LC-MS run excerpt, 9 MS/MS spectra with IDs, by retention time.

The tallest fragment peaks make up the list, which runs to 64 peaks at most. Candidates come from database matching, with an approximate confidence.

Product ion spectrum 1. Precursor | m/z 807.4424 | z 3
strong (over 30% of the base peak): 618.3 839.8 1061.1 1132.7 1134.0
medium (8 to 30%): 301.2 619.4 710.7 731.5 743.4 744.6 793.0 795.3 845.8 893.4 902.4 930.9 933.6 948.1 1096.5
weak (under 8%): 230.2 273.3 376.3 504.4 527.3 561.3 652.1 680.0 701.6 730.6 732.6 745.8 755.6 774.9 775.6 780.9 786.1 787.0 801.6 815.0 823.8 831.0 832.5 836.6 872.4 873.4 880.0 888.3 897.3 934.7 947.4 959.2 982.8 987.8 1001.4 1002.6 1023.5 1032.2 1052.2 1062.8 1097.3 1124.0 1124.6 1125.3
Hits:
1. [+229.1629]-APETDEEK[+229.1629]ETTIGGGAK[+229.1629]	99%
Modifications: a TMT 6/10/11-plex tag on the N-terminus, a TMT 6/10/11-plex tag on K8 and a TMT 6/10/11-plex tag on K17
Molecular formula: C95[13C]12H177N22[15N]3O37
Calculated mass: 2419.3051 Da
Source protein: F-box domain-containing protein (PAPYR_1809, A0ABQ8UY73)
Location: 413-429
Species: Paratrimastix pyriformis
Peak annotations: 301.2 b1, 376.3 y1, 504.4 y3, 527.3 b3, 561.3 y4, 618.3 y5, 619.4 y5 13C, 680.0 b8++, 710.7 y10++, 731.5 y6, 732.6 y6 13C, 743.4 b5, 744.6 b9++, 774.9 y11++, 795.3 b10++, 832.5 y7, 839.8 y12++, 845.8 b11++, 872.4 b6, 893.4 b12-NH3++ or b12-H2O++, 902.4 b12++, 930.9 b13++, 933.6 y8, 934.7 y8 13C, 947.4 y14++, 1001.4 b7, 1002.6 b7 13C, 1061.1 y16++

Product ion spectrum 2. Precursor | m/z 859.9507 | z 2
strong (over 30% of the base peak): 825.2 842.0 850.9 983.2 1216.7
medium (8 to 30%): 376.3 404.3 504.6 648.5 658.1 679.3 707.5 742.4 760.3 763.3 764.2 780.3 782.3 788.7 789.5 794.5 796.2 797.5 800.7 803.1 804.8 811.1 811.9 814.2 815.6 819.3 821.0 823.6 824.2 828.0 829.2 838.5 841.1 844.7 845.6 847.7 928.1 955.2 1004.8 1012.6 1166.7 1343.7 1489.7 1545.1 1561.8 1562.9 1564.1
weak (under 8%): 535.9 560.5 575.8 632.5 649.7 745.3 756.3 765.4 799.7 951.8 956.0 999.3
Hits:
1. [+229.1629]-SSVGFGGSC[+57.0215]FQK[+229.1629]	99%
Modifications: a TMT 6/10/11-plex tag on the N-terminus, carbamidomethylation on C9 and a TMT 6/10/11-plex tag on K12
Molecular formula: C70[13C]8H121N17[15N]2O22S
Calculated mass: 1717.8863 Da
Source protein: UDP-glucose 6-dehydrogenase (PAPYR_8989, A0ABQ8U9G9)
Location: 272-283
Species: Paratrimastix pyriformis
Peak annotations: 376.3 y1, 404.3 b2, 560.5 b4, 679.3 a5, 707.5 b5, 764.2 b6, 850.9 prec-H2O++, 955.2 y6, 1012.6 y7, 1216.7 y9, 1343.7 b11

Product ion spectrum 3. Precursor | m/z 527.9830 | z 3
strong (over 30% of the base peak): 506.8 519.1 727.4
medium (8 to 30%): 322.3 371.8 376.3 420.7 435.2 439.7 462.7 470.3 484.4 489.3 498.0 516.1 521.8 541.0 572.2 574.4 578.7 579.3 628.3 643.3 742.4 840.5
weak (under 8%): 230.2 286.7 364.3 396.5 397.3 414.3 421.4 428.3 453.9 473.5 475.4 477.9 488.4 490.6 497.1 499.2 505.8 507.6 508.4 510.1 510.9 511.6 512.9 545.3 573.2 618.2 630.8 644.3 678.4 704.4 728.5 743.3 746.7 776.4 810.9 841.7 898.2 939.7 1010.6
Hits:
1. [+229.1629]-VIGEVIVAHLM[+15.9949]R	99%
Modifications: a TMT 6/10/11-plex tag on the N-terminus and oxidation on M11
Molecular formula: C68[13C]4H125N18[15N]O18S
Calculated mass: 1580.9275 Da
Source protein: dihydropyrimidinase (PAPYR_3271, A0ABQ8UQ69)
Location: 313-324
Species: Paratrimastix pyriformis
Peak annotations: 322.3 y5++ or y2, 371.8 y6++, 414.3 a2, 420.7 b6++, 428.3 y7++, 435.2 y3, 470.3 b7++, 477.9 y8++, 505.8 b8++, 572.2 y4, 573.2 y4 13C, 574.4 b9++, 628.3 b4, 630.8 b10++, 643.3 y5, 644.3 y5 13C, 704.4 b11++, 727.4 b5, 728.5 b5 13C, 742.4 y6, 743.3 y6 13C, 840.5 b6, 841.7 b6 13C, 939.7 b7, 1010.6 b8

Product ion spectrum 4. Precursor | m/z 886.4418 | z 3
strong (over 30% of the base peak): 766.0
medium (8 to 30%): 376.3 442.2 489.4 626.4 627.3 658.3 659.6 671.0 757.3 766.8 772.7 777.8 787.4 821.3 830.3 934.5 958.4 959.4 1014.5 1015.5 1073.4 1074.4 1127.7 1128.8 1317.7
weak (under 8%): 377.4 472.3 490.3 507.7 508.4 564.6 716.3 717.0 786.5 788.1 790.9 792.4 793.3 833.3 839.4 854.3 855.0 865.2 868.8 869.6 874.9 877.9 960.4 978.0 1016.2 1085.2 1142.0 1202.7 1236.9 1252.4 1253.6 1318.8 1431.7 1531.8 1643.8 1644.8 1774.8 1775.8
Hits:
1. [+229.1629]-LEWNDADEDNVIMPC[+57.0215]HLK[+229.1629]	99%
Modifications: a TMT 6/10/11-plex tag on the N-terminus, carbamidomethylation on C15 and a TMT 6/10/11-plex tag on K18
Molecular formula: C110[13C]8H183N27[15N]2O36S2
Calculated mass: 2656.3031 Da
Source protein: Transcription initiation factor TFIID subunit 5 (PAPYR_5605, A0ABQ8UJQ3)
Location: 800-817
Species: Paratrimastix pyriformis
Peak annotations: 376.3 y1, 377.4 y1 13C, 442.2 y5++ or y9-NH3+++, 489.4 y2, 490.3 y2 13C, 564.6 y7++, 626.4 y3, 658.3 b3, 659.6 b9++, 671.0 y9++, 716.3 b10++, 757.3 b11-H2O++ or b11-NH3++, 766.0 b11++, 772.7 y17+++, 786.5 y4, 934.5 y14-H2O++, 958.4 b6, 1014.5 y6, 1015.5 y6 13C, 1073.4 b7, 1127.7 y7, 1128.8 y7 13C, 1202.7 b8, 1317.7 b9, 1318.8 b9 13C, 1431.7 b10, 1643.8 b12, 1644.8 b12 13C, 1774.8 b13, 1775.8 b13 13C

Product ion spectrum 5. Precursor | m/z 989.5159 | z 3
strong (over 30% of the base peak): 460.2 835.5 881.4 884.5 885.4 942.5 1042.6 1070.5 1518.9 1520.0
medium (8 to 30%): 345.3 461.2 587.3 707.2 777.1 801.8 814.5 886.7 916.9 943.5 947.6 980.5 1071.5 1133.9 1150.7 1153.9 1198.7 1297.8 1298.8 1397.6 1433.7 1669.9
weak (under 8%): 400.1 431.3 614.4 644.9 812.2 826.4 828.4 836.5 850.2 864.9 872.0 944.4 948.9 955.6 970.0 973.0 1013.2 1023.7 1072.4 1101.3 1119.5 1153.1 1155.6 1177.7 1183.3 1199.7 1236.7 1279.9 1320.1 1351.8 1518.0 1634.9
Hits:
1. [+229.1629]-WVVEAGAPSSQASAVVQWPEAGVAGQR	90%
Modifications: a TMT 6/10/11-plex tag on the N-terminus
Molecular formula: C129[13C]4H205N36[15N]O40
Calculated mass: 2965.5249 Da
Peak annotations: 431.3 y4, 587.3 y6, 614.4 b3, 707.2 b12++, 777.1 b14-H2O++, 814.5 b5, 826.4 b15-H2O++, 835.5 b15++, 884.5 y9, 885.4 y9 13C, 942.5 b7, 943.5 b7 13C, 948.9 b17++, 955.6 y19-H2O++, 1013.2 y20++, 1070.5 y10, 1071.5 y10 13C, 1198.7 y11, 1199.7 y11 13C, 1297.8 y12, 1298.8 y12 13C, 1669.9 b15

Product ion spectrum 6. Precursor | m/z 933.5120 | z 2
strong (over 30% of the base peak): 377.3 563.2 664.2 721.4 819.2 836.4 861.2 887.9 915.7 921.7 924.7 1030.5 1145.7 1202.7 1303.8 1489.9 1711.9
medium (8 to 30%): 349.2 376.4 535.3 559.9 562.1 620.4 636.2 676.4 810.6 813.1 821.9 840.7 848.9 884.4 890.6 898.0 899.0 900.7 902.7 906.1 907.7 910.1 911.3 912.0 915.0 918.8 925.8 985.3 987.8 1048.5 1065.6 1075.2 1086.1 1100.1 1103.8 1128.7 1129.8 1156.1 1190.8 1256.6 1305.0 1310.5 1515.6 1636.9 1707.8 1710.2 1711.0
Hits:
1. [+229.1629]-FWTGPLVC[+57.0215]NWK[+229.1629]	99%
Modifications: a TMT 6/10/11-plex tag on the N-terminus, carbamidomethylation on C8 and a TMT 6/10/11-plex tag on K11
Molecular formula: C84[13C]8H134N18[15N]2O19S
Calculated mass: 1865.0064 Da
Source protein: Argonaute binding protein 2 (PAPYR_4160, A0ABQ8UPY2)
Location: 191-201
Species: Paratrimastix pyriformis
Peak annotations: 349.2 a1, 376.4 y1, 377.3 b1, 535.3 a2, 563.2 b2, 636.2 a3, 664.2 b3, 676.4 y3, 721.4 b4, 836.4 y4, 924.7 prec-H2O++, 1030.5 b7, 1048.5 y6, 1145.7 y7, 1190.8 b8, 1202.7 y8, 1303.8 y9, 1305.0 y9 13C, 1489.9 y10

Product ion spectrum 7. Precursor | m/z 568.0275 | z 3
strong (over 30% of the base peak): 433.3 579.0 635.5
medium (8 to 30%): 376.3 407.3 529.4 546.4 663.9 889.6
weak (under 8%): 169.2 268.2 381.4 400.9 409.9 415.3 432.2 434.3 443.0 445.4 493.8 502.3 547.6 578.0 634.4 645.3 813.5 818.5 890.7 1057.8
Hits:
1. [+229.1629]-FLQSLAPAVLGK[+229.1629]	99%
Modifications: a TMT 6/10/11-plex tag on the N-terminus and a TMT 6/10/11-plex tag on K12
Molecular formula: C75[13C]8H138N16[15N]2O19
Calculated mass: 1701.0595 Da
Source protein: Narbonolide/10-deoxymethynolide synthase PikA1 (PAPYR_8948, A0ABQ8U9J5)
Location: 13383-13394
Species: Paratrimastix pyriformis
Peak annotations: 376.3 y1, 407.3 y6++, 433.3 y2, 434.3 y2 13C, 445.4 b6++, 493.8 b7++, 529.4 b8++ or y3-NH3, 546.4 y3, 547.6 y3 13C, 579.0 b9++, 635.5 b10++, 645.3 y4, 813.5 y6, 818.5 b5, 889.6 b6, 890.7 b6 13C

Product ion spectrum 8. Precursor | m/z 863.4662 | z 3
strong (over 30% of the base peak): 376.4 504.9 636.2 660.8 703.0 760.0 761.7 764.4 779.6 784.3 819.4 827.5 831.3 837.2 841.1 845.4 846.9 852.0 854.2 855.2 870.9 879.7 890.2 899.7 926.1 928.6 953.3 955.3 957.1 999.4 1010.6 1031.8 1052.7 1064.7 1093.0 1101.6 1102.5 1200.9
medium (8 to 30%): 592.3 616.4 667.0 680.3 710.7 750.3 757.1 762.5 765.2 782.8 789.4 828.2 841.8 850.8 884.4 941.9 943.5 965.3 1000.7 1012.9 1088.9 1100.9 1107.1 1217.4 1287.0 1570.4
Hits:
1. [+229.1629]-TPVAC[+57.0215]DDLVASQAWQDLLK[+229.1629]	90%
Modifications: a TMT 6/10/11-plex tag on the N-terminus, carbamidomethylation on C5 and a TMT 6/10/11-plex tag on K19
Molecular formula: C109[13C]8H188N26[15N]2O35S
Calculated mass: 2587.3722 Da
Source protein: RING-type domain-containing protein (PAPYR_2627, A0ABQ8UUW8)
Location: 1467-1485
Species: Paratrimastix pyriformis
Peak annotations: 376.4 y1, 680.3 b11++, 779.6 b13++, 845.4 y5, 1031.8 y6 or y16++, 1101.6 b8, 1107.1 b18++

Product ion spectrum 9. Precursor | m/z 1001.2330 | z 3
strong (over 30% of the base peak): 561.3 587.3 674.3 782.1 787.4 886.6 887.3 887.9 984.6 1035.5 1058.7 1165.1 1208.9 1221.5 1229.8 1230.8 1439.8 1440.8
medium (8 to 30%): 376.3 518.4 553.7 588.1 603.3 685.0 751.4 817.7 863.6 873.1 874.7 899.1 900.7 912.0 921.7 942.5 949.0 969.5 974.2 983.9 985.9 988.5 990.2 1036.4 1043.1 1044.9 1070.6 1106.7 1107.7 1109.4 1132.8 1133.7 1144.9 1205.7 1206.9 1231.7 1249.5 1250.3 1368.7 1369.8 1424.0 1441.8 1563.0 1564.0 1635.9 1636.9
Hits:
1. [+229.1629]-ELDYLGDAVYAPVHPFVVILGGAK[+229.1629]	99%
Modifications: a TMT 6/10/11-plex tag on the N-terminus and a TMT 6/10/11-plex tag on K24
Molecular formula: C137[13C]8H223N29[15N]2O37
Calculated mass: 3000.6730 Da
Source protein: Phosphoglycerate kinase (PGK, A0SNX2)
Location: 176-199
Species: Paratrimastix pyriformis
Peak annotations: 376.3 y1, 561.3 y4, 587.3 b3, 588.1 b3 13C, 674.3 y5, 685.0 b10++, 782.1 y13++, 787.4 y6, 817.7 y14++, 863.6 b5, 886.6 y7, 887.3 b14++, 899.1 y15++, 949.0 y16++, 984.6 y17++, 1035.5 b7, 1036.4 b7 13C, 1058.7 b17++, 1070.6 y19++, 1106.7 b8, 1107.7 b8 13C, 1132.8 y9, 1165.1 b19++, 1205.7 b9, 1206.9 b9 13C, 1221.5 b20++, 1229.8 y10, 1230.8 y10 13C, 1368.7 b10, 1369.8 b10 13C, 1439.8 b11, 1563.0 y13, 1564.0 y13 13C, 1635.9 b13, 1636.9 b13 13C

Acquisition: The origin of the sample is Paratrimastix pyriformis. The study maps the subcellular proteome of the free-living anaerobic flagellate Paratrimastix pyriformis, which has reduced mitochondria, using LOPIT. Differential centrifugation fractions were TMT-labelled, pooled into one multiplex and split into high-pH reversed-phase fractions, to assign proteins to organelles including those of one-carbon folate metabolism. Experimental condition: material: cells; tmt channels: differential centrifugation subcellular fractions (LOPIT). Protease: trypsin. Instrument = Orbitrap Fusion; fragmentation = CID. Fragment masses are of low resolution, good to about 0.5 m/z.